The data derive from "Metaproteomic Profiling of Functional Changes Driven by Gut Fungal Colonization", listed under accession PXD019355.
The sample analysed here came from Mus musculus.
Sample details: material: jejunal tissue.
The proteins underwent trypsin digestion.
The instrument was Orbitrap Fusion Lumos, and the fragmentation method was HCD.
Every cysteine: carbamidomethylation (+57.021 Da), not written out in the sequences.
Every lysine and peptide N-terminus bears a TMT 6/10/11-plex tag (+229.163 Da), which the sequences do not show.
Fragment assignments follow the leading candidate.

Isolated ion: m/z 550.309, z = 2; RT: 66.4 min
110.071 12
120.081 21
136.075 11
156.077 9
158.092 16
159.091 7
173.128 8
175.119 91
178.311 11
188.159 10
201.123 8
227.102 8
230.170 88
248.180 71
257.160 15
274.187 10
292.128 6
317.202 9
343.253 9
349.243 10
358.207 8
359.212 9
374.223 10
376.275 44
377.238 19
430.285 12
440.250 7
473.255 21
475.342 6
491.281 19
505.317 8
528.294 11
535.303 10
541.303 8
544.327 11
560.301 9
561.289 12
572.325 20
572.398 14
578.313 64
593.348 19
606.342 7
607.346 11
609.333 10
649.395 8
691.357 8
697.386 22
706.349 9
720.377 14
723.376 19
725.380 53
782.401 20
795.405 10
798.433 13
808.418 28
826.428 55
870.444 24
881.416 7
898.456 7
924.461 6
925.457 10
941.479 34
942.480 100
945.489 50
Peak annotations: {"imm F": 120.081, "y1-NH3": 158.092, "y1": 175.119, "intact tag": 230.170, "y2-NH3": 257.160, "y2": 274.187, "a1": 349.243, "y3-NH3": 358.207, "b1": 377.238, "b2": 491.281, "parent-H2O++": 541.303, "b3-H2O": 560.301, "b3-NH3": 561.289, "b3": 578.313, "y5": 609.333, "a4": 697.386, "y6-NH3": 706.349, "y6": 723.376, "b4": 725.380, "a5": 798.433, "b5-H2O": 808.418, "b5": 826.428}
Sequences that fit:
#1 FNSFTVR | 99%
Modifications: only the fixed ones | Calculated monoisotopic mass: 1098.6025 Da | Intensity explained: 46% | Cleavages seen: 6 of 6 | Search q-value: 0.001 | Protein: Chymotrypsinogen B (Ctrb1, Q9CR35) | Protein positions: 112-118 | Taxon: Mus musculus | Order not shown by the fragments: none